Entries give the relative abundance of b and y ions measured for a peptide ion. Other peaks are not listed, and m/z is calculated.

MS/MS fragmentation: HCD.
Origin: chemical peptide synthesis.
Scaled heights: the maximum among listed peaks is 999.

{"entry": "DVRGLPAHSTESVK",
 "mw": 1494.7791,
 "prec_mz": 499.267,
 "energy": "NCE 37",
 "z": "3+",
 "mz": [147.1128, 246.1812, 319.6847, 333.2133, 371.2037, 394.2009, 423.7327, 428.2252, 462.2558, 467.2487, 478.2458, 517.7725, 541.3093, 563.3035, 582.2938, 625.8098, 638.3621, 650.3356, 709.3992, 787.3945, 846.4581, 858.4316],
 "abundance": [509, 80, 80, 120, 90, 110, 220, 80, 50, 170, 40, 40, 509, 150, 80, 50, 40, 430, 999, 120, 120, 20],
 "label": ["y1", "y2", "b6 2+", "y3", "b3", "y7 2+", "b8 2+", "b4", "y4", "b9 2+", "y9 2+", "b10 2+", "b5", "y5", "b11 2+", "b12 2+", "b6", "y6", "b7", "y7", "b8", "y8"]}

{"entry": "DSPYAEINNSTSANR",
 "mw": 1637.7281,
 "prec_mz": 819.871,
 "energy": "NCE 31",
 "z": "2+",
 "mz": [175.1190, 203.0663, 289.1619, 300.1190, 360.1990, 432.2019, 447.2310, 463.1823, 534.2195, 548.2787, 635.3107, 663.2620, 670.3155, 718.8419, 749.3536, 776.3461, 863.3966, 976.4807, 1105.5232, 1176.5603, 1339.6237, 1436.6764],
 "abundance": [80, 30, 70, 70, 70, 10, 140, 130, 180, 140, 220, 160, 10, 420, 260, 40, 999, 759, 769, 699, 160, 40],
 "label": ["y1", "b2", "y2", "b3", "y3", "y8 2+", "y4", "b4", "b5", "y5", "y6", "b6", "y12 2+", "y13 2+", "y7", "b7", "y8", "y9", "y10", "y11", "y12", "y13"]}

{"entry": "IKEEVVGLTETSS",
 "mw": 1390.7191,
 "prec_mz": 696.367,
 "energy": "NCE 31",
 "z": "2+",
 "mz": [106.0499, 193.0819, 242.1863, 294.1296, 371.2289, 423.1722, 485.2844, 500.2715, 524.2198, 599.3399, 600.3295, 694.3254, 698.4083, 755.4298, 793.3938, 868.5139, 969.5615, 1098.6041, 1199.6519, 1278.6423],
 "abundance": [200, 999, 300, 500, 240, 90, 50, 310, 210, 569, 210, 110, 719, 400, 120, 699, 300, 400, 140, 40],
 "label": ["y1", "y2", "b2", "y3", "b3", "y4", "b9 2+", "b4", "y5", "b5", "b11 2+", "y7", "b6", "b7", "y8", "b8", "b9", "b10", "b11", "y12"]}

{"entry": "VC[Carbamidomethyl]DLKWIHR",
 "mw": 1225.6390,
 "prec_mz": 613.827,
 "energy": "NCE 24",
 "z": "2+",
 "mz": [175.1190, 260.1064, 312.1779, 375.1333, 425.2619, 426.7638, 484.2773, 488.2173, 564.2925, 611.3412, 739.4362, 852.5203, 967.5472, 1052.5345],
 "abundance": [480, 380, 340, 579, 170, 120, 400, 350, 999, 749, 450, 380, 629, 420],
 "label": ["y1", "b2", "y2", "b3", "y3", "y6 2+", "y7 2+", "b4", "y8 2+", "y4", "y5", "y6", "y7", "b8"]}

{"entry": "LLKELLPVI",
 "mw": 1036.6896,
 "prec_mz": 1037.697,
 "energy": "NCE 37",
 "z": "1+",
 "mz": [227.1754, 328.2231, 355.2704, 484.3130, 597.3970, 710.4811],
 "abundance": [240, 140, 180, 999, 400, 120],
 "label": ["b2", "y3", "b3", "b4", "b5", "b6"]}

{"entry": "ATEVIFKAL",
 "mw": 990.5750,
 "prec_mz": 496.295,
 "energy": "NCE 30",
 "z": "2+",
 "mz": [132.1019, 173.0921, 203.1390, 296.1969, 302.1347, 331.2340, 345.7311, 401.2031, 478.3024, 514.2871, 591.3865, 661.3555, 690.4549, 789.4505, 819.4974, 860.4876],
 "abundance": [210, 669, 190, 210, 519, 679, 30, 340, 999, 90, 919, 50, 639, 70, 470, 130],
 "label": ["y1", "b2", "y2", "y5 2+", "b3", "y3", "y6 2+", "b4", "y4", "b5", "y5", "b6", "y6", "b7", "y7", "b8"]}

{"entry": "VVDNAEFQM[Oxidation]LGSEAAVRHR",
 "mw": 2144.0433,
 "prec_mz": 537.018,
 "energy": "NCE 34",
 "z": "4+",
 "mz": [175.1190, 199.1441, 312.1779, 314.1711, 319.6959, 355.2144, 419.7357, 428.2140, 463.2518, 491.7625, 499.2511, 506.5929, 548.3045, 621.8222, 628.2937, 685.8515, 709.4216, 759.3857, 775.3621, 823.9070, 859.4256, 903.4207],
 "abundance": [260, 150, 60, 30, 10, 110, 40, 30, 130, 999, 80, 20, 649, 320, 110, 90, 20, 100, 20, 50, 20, 20],
 "label": ["y1", "b2", "y2", "b3", "y5 2+", "y6 2+", "y7 2+", "b4", "y8 2+", "y9 2+", "b5", "y13 3+", "y10 2+", "y11 2+", "b6", "y12 2+", "y6", "y13 2+", "b7", "y14 2+", "y15 2+", "b8"]}

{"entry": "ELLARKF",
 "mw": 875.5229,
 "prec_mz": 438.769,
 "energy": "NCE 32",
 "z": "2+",
 "mz": [166.0863, 243.1339, 261.1634, 294.1812, 317.7054, 356.2292, 374.2474, 450.2823, 521.3195, 583.3562, 634.4035, 711.4512, 747.4875],
 "abundance": [110, 130, 40, 70, 200, 240, 100, 120, 739, 20, 999, 110, 70],
 "label": ["y1", "b2", "y4 2+", "y2", "y5 2+", "b6 2+", "y6 2+", "y3", "y4", "b5", "y5", "b6", "y6"]}

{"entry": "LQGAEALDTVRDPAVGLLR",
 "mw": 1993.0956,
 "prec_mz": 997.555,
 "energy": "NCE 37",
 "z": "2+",
 "mz": [175.1190, 242.1499, 288.2030, 299.1714, 370.2085, 458.3085, 498.8011, 499.2511, 548.3353, 557.3770, 570.2882, 598.8591, 656.3726, 725.4669, 748.4332, 798.3992, 840.4938, 876.9838, 1154.6165, 1269.6433, 1437.7333, 1593.8231],
 "abundance": [230, 80, 20, 90, 20, 50, 10, 10, 20, 20, 20, 250, 20, 999, 50, 10, 50, 30, 30, 290, 10, 10],
 "label": ["y1", "b2", "y2", "b3", "b4", "y4", "y9 2+", "b5", "y10 2+", "y5", "b6", "y11 2+", "y12 2+", "y7", "y14 2+", "b8", "y8", "y17 2+", "b11", "b12", "b14", "b16"]}

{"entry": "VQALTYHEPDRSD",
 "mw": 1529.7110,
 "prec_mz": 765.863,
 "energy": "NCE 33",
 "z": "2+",
 "mz": [228.1343, 299.1714, 377.1779, 428.1832, 560.2387, 589.2576, 616.7808, 652.2993, 716.3286, 718.3002, 813.4254, 855.3591, 942.4680, 1018.4225, 1119.4701, 1232.5542, 1303.5913],
 "abundance": [779, 999, 480, 140, 150, 859, 210, 529, 290, 509, 150, 779, 120, 599, 829, 250, 719],
 "label": ["b2", "b3", "y3", "y7 2+", "y9 2+", "y5", "y10 2+", "y11 2+", "y12 2+", "y6", "b7", "y7", "b8", "y8", "y9", "y10", "y11"]}

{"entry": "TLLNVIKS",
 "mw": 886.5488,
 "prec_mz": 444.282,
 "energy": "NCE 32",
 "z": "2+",
 "mz": [106.0499, 215.1390, 234.1448, 347.2289, 442.2660, 446.2973, 541.3344, 560.3402, 673.4243, 786.5084],
 "abundance": [58, 912, 767, 362, 116, 174, 101, 420, 999, 101],
 "label": ["y1", "b2", "y2", "y3", "b4", "y4", "b5", "y5", "y6", "y7"]}

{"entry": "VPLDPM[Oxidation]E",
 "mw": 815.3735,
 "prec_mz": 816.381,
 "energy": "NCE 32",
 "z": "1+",
 "mz": [197.1284, 295.0958, 310.2125, 392.1486, 425.2395, 507.1755, 522.2922, 669.3276, 717.3124],
 "abundance": [90, 140, 20, 999, 310, 140, 20, 30, 170],
 "label": ["b2", "y2", "b3", "y3", "b4", "y4", "b5", "b6", "y6"]}